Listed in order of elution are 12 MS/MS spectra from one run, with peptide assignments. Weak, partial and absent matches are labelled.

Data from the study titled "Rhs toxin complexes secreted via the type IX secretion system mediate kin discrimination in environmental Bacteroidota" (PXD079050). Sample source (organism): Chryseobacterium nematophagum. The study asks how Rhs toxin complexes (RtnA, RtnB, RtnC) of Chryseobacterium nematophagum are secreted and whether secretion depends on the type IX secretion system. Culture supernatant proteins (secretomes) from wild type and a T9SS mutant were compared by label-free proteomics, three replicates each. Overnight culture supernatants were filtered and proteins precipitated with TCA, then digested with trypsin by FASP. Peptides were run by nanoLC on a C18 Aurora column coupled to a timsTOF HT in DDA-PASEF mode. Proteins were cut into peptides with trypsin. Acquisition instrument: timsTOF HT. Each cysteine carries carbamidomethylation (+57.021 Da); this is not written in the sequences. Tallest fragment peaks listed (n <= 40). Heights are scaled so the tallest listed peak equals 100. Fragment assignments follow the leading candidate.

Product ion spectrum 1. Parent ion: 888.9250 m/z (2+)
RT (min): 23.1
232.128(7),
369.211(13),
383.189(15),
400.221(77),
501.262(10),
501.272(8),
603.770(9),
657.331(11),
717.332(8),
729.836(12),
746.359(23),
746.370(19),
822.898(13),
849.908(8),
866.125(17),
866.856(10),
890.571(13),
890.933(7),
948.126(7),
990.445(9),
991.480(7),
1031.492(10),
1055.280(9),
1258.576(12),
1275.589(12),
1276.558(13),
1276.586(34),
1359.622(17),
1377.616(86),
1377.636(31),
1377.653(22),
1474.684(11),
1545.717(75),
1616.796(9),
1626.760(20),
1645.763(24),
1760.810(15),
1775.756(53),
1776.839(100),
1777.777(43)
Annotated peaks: 232.128 y(2) | 400.221 y(4) | 501.272 y(5) | 1031.492 y(10) | 746.359 b(7) | 990.445 b(9) | 1276.586 b(12) | 1377.616 b(13) | 1474.684 b(14) | 1545.717 b(15) | 822.898 b(16)^2 | 383.189 y(4)-NH3 | 1258.576 b(12)-H2O | 1359.622 b(13)-H2O | 1626.760 b(16)-H2O | 1776.839 precursor
Call: RGTVM(+15.99)NAPM(+15.99)NTATPAVN
Probability: 0.90
Modified residues: oxidation on M5 and oxidation on M9 | Share of listed intensity explained: 57% | From protein: DUF4890 domain-containing protein (D1632_04340, A0A3M7LFU1) | Location: 135-151

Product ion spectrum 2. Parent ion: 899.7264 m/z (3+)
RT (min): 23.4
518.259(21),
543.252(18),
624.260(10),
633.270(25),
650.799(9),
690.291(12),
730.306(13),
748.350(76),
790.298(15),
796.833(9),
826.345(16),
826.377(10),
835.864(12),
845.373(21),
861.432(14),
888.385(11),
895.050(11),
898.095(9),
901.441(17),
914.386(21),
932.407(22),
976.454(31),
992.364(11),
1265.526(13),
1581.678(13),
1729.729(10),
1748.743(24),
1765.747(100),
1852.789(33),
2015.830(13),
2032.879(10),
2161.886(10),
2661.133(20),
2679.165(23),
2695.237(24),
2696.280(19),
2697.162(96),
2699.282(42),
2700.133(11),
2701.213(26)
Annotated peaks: 518.259 y(4) | 748.350 y(6) | 861.432 y(7) | 976.454 y(8) | 1265.526 y(10) | 633.270 y(10)^2 | 690.291 y(11)^2 | 1581.678 y(13) | 1765.747 y(15) | 1852.789 y(16) | 543.252 b(5) | 845.373 b(9) | 932.407 b(10) | 624.260 y(10)-H2O^2 | 826.345 y(14)-NH3^2 | 1748.743 y(15)-NH3 | 914.386 b(10)-H2O | 2032.879 b(20)-H2O | 2161.886 b(21)-H2O | 2697.162 precursor
Call: INNNSSGSASPSTTNCEDITENQEK
Probability: 0.90
Modified residues: only the fixed ones | Share of listed intensity explained: 65% | From protein: Streptolysin O (D1632_04105, A0A3M7LGB3) | Location: 52-76

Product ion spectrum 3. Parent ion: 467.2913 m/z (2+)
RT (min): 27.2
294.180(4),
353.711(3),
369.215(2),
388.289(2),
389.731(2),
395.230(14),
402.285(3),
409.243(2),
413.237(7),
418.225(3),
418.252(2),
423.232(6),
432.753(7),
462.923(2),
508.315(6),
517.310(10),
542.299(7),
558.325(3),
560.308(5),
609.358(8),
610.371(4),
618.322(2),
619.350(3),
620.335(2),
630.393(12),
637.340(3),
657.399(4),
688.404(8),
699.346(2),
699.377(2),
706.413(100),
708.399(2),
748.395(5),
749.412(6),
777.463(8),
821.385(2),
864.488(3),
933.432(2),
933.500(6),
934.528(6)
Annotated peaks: 294.180 y(2) | 395.230 y(3) | 508.315 y(4) | 609.358 y(5) | 706.413 y(6) | 353.711 y(6)^2 | 688.404 y(6)-H2O | 409.243 b(4)-NH3 | 413.237 internal PTIT | 560.308 internal PTITF
Call: VKPTITFK
Probability: 0.99
Modified residues: none | Share of listed intensity explained: 56% | From protein: Uncharacterized protein (D1632_10240, A0A3M7LB22) | Location: 386-393

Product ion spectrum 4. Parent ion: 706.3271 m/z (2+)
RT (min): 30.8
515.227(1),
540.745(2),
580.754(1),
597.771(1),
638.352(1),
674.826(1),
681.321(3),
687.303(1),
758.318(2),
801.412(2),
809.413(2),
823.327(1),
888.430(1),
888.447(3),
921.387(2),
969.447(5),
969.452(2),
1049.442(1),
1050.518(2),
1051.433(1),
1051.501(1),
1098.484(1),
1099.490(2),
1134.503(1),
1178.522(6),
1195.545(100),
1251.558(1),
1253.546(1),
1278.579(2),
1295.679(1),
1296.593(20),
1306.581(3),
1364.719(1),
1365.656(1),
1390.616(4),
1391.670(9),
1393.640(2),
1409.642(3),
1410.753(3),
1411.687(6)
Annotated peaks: 638.352 y(5) | 801.412 y(6) | 888.447 y(7) | 1051.501 y(8) | 1253.546 y(10) | 1306.581 y(11)-H2O
Call: SADSYSYSLYQK
Probability: 0.90
Modified residues: none | Share of listed intensity explained: 6% | From protein: Histidine biosynthesis bifunctional protein HisIE (hisI, A0A3M7LBF5) | Location: 122-133

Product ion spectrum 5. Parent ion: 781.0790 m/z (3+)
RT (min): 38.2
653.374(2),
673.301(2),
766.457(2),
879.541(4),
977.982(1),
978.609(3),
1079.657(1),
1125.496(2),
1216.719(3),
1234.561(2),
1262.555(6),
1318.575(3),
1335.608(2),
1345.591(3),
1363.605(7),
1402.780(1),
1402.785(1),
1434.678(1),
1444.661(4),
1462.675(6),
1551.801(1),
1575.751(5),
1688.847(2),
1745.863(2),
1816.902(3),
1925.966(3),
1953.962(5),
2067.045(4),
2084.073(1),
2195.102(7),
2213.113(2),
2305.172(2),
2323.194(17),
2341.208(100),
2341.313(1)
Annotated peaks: 1816.902 b(15) | 1953.962 b(16) | 2067.045 b(17) | 2195.102 b(18) | 1925.966 a(16) | 2341.208 precursor
Call: QTVDHITLDFDQFKKHIQK
Probability: 0.65

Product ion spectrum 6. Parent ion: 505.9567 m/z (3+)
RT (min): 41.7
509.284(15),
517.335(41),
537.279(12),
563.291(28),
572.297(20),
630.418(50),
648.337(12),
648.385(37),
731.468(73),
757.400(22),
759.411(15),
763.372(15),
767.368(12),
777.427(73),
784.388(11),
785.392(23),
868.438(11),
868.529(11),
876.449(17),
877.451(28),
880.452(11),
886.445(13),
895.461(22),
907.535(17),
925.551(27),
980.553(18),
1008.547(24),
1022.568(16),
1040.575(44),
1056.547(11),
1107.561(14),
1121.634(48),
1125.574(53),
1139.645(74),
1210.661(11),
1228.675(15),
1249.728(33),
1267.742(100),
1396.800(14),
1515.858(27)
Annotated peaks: 517.335 y(5) | 630.418 y(6) | 731.468 y(7) | 868.529 y(8) | 925.551 y(9) | 1040.575 y(10) | 1139.645 y(11) | 1267.742 y(12) | 648.337 b(6) | 785.392 b(7) | 886.445 b(8) | 1056.547 b(10) | 572.297 b(11)^2 | 907.535 y(9)-H2O | 1022.568 y(10)-H2O | 1121.634 y(11)-H2O | 1249.728 y(12)-H2O | 1396.800 y(13)-H2O | 868.438 b(8)-H2O | 1125.574 b(11)-H2O | 563.291 b(11)-H2O^2 | 757.400 a(7) | 1515.858 precursor
Call: TFKVDGHTLGSLLK
Probability: 0.99
Modified residues: none | Share of listed intensity explained: 69% | From protein: T9SS C-terminal target domain-containing protein (D1632_03715, A0A3M7LG42) | Location: 114-127

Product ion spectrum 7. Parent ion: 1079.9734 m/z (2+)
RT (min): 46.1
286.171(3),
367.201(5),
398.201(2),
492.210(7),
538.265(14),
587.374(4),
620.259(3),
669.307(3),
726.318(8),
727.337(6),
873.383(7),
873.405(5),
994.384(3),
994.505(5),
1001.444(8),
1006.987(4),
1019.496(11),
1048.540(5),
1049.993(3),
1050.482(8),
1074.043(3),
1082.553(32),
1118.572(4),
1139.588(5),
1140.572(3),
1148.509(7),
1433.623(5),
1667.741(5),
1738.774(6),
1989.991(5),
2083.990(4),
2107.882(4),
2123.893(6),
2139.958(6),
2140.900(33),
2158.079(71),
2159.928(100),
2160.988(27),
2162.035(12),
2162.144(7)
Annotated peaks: 367.201 y(3) | 538.265 y(5) | 669.307 y(6) | 726.318 y(7) | 873.383 y(8) | 1001.444 y(9) | 1148.509 y(10) | 1667.741 y(14) | 1738.774 y(15) | 492.210 b(5) | 620.259 b(6) | 1433.623 b(12) | 994.384 b(9)-NH3
Call: FDGTAQNNYFQFGMGNYGK
Probability: 0.99
Modified residues: none | Share of listed intensity explained: 18%

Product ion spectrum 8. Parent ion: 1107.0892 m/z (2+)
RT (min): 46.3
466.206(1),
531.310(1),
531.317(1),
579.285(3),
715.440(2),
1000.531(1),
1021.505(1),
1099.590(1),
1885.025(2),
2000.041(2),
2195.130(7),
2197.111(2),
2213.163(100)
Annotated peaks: 531.317 y(5) | 715.440 y(7) | 1885.025 y(17) | 2000.041 y(18) | 1000.531 y(18)^2 | 466.206 b(4) | 579.285 b(5) | 1021.505 b(9) | 2213.163 precursor
Call: VNDHLQTNVSNIYAIGDVIK
Probability: 0.90
Modified residues: none | Share of listed intensity explained: 90% | From protein: Dihydrolipoyl dehydrogenase (lpdA, A0A3M7TIV1) | Location: 297-316

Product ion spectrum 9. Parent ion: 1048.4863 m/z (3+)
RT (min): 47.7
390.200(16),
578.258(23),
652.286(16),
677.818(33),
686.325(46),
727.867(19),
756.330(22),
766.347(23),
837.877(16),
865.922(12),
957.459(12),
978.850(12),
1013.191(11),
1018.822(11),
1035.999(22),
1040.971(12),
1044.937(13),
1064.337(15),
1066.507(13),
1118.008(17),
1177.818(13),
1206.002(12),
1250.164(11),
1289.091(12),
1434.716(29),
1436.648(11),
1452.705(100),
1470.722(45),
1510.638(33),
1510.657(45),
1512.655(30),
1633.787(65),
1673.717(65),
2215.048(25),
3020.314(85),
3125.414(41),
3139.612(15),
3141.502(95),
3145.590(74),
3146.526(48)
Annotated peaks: 766.347 y(6) | 578.258 y(9)^2 | 1510.657 y(13) | 1673.717 y(14) | 1118.008 y(19)^2 | 390.200 b(3) | 686.325 b(11)^2 | 1470.722 b(12) | 1633.787 b(13) | 865.922 b(14)^2 | 2215.048 b(19) | 677.818 b(11)-NH3^2 | 1452.705 b(12)-H2O
Call: EFLKFDEPTYTVYPSGNPEYNTDNFR
Probability: 0.90
Modified residues: none | Share of listed intensity explained: 42%

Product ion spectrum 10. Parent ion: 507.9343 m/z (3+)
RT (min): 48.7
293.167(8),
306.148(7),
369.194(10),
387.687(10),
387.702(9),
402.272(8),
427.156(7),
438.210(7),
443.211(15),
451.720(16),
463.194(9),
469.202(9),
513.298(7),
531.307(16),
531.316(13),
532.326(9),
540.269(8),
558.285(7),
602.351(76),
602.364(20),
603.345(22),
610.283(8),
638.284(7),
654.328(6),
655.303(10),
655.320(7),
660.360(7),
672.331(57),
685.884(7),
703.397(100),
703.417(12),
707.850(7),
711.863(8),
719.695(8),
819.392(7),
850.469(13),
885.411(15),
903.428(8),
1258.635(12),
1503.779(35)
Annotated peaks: 402.272 y(4) | 531.316 y(5) | 602.351 y(6) | 703.397 y(7) | 850.469 y(8) | 711.863 y(13)^2 | 558.285 b(5) | 672.331 b(6) | 819.392 b(7) | 513.298 y(5)-H2O | 293.167 y(6)-NH3^2 | 540.269 b(5)-H2O | 654.328 b(6)-H2O | 655.303 b(6)-NH3 | 903.428 b(8)-NH3 | 451.720 b(8)-H2O^2 | 463.194 internal NSNF
Call: VKENSNFTAELAAK
Probability: 0.99
Modified residues: none | Share of listed intensity explained: 58%

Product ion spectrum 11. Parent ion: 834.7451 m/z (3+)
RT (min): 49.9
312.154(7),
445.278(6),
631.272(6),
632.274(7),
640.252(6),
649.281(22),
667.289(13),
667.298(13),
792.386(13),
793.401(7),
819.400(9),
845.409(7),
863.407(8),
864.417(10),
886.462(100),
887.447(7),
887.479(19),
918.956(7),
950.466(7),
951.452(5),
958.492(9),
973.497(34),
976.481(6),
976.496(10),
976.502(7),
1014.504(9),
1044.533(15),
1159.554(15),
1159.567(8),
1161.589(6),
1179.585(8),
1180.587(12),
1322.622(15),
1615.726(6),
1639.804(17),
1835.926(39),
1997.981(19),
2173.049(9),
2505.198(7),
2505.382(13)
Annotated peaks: 445.278 y(4) | 886.462 y(8) | 973.497 y(9) | 1044.533 y(10) | 1159.554 y(11) | 1322.622 y(12) | 1639.804 y(15) | 1835.926 y(17) | 2173.049 y(20) | 667.289 b(6) | 863.407 b(8) | 976.496 b(9) | 1180.587 b(11) | 312.154 b(3)-H2O | 649.281 b(6)-H2O | 845.409 b(8)-H2O | 958.492 b(9)-H2O
Call: ESISSYPVLGFYDASPENTQVAK
Probability: 0.90
Modified residues: none | Share of listed intensity explained: 62%

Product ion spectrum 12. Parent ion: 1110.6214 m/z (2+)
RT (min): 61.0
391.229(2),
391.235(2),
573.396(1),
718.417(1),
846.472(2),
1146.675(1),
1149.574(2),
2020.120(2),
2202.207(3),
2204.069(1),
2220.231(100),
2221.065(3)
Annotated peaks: 573.396 y(5) | 1146.675 y(10) | 2020.120 y(17) | 718.417 b(6) | 846.472 b(7) | 2220.231 precursor
Call: SIKEFLQNNPSEFILLSIK
Probability: 0.90
Modified residues: none | Share of listed intensity explained: 90%